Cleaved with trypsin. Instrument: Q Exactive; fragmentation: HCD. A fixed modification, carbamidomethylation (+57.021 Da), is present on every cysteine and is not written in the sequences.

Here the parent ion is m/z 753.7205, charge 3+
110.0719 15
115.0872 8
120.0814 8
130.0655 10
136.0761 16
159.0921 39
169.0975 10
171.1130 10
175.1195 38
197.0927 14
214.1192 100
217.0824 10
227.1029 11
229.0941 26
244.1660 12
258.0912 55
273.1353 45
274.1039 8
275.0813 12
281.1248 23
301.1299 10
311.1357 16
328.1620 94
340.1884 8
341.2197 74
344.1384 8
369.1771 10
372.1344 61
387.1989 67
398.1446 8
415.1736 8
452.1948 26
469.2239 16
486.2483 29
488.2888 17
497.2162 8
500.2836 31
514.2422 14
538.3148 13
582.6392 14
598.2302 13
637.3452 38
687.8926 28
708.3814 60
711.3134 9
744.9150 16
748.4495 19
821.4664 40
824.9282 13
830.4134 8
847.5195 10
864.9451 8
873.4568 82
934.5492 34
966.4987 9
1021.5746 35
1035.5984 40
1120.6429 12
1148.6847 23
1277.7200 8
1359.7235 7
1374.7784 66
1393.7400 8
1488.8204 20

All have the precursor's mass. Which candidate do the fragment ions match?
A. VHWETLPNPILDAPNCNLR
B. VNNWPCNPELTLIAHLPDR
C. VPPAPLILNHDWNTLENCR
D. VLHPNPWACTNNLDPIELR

VNNWPCNPELTLIAHLPDR, listed as B. The number of matched b and y ions is 2 for A, 20 for B, 1 for C and 1 for D.

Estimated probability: 0.99
Fragment annotation: [(110.0719, "Imm-H"), (159.0921, "Imm-W"), (175.1195, "y1+"), (197.0927, "b2-NH3+"), (214.1192, "b2+"), (227.1029, "int(PE)"), (229.0941, "int(NN)"), (258.0912, "int(PC)"), (273.1353, "int(NW-CO)"), (275.0813, "int(CN)"), (301.1299, "int(NW)"), (311.1357, "b3-NH3+"), (328.1620, "b3+"), (340.1884, "int(PEL)"), (372.1344, "int(PCN)"), (387.1989, "y3+"), (415.1736, "int(NNW)"), (486.2483, "a4+"), (497.2162, "b4-NH3+"), (500.2836, "y4+"), (514.2422, "b4+"), (598.2302, "int(PCNPE)"), (637.3452, "y5+"), (687.8926, "y12++"), (708.3814, "y6+"), (711.3134, "int(PCNPEL)"), (744.9150, "y13++"), (821.4664, "y7+"), (824.9282, "y14++"), (864.9451, "y15-NH3++"), (873.4568, "y15++"), (934.5492, "y8+"), (966.4987, "y16++"), (1035.5984, "y9+"), (1148.6847, "y10+"), (1277.7200, "y11+"), (1374.7784, "y12+"), (1488.8204, "y13+")]